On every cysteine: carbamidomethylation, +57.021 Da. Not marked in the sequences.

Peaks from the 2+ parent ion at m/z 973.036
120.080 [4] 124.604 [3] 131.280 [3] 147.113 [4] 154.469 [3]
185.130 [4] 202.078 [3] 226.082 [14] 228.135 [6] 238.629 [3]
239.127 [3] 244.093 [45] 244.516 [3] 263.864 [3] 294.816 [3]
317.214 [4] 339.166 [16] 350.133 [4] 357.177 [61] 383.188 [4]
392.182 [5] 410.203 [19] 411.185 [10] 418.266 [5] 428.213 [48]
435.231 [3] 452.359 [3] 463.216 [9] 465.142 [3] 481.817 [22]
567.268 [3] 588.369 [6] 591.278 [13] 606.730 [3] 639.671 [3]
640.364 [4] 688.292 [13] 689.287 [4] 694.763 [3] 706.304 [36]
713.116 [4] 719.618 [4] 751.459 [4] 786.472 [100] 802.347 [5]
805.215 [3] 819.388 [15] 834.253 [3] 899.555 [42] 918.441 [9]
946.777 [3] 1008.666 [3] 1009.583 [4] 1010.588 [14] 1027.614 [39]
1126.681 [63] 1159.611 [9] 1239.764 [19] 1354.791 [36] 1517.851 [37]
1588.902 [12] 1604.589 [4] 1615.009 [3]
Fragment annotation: 147.113 is y1 +K | 418.266 is y4 +TGI | 588.369 is y6 +GL | 786.472 is y8 +PT | 899.555 is y9 +L | 1027.614 is y10 +Q | 1126.681 is y11 +V | 1239.764 is y12 +I | 1354.791 is y13 +D | 1517.851 is y14 +Y | 1588.902 is y15 +A | 244.093 is b2 +[Acetyl]-SN | 357.177 is b3 +L | 428.213 is b4 +A | 591.278 is b5 +Y | 706.304 is b6 +D | 819.388 is b7 +I | 1010.588 is y10-NH3 | 226.082 is b2-H2O | 339.166 is b3-H2O | 410.203 is b4-H2O | 411.185 is b4-NH3 | 688.292 is b6-H2O | 185.130 is internal LA | 228.135 is internal NL | 350.133 is internal AYD | 392.182 is internal YDI | 463.216 is internal LAYD
Plausible peptides: {"[Acetyl]-SNLAYDIVQLPTGLTGIK": "99%"}
Modified residues: acetylation on the N-terminus | Elemental formula: C88H145N21O28 | Calculated monoisotopic mass: 1944.0568 Da | Cleavages seen: 12 of 17 | Protein: Heat shock 70 kDa protein 4 (HSPA4, P34932) | Measured neutral mass: 1944.057 Da | Order not shown by the fragments: S1-N2, P11-T12, G13-L14, T15-I17

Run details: The material is from Homo sapiens. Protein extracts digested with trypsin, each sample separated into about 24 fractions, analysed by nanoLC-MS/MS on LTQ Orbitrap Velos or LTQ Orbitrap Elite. Digestion was done with trypsin. Fragmentation type: HCD.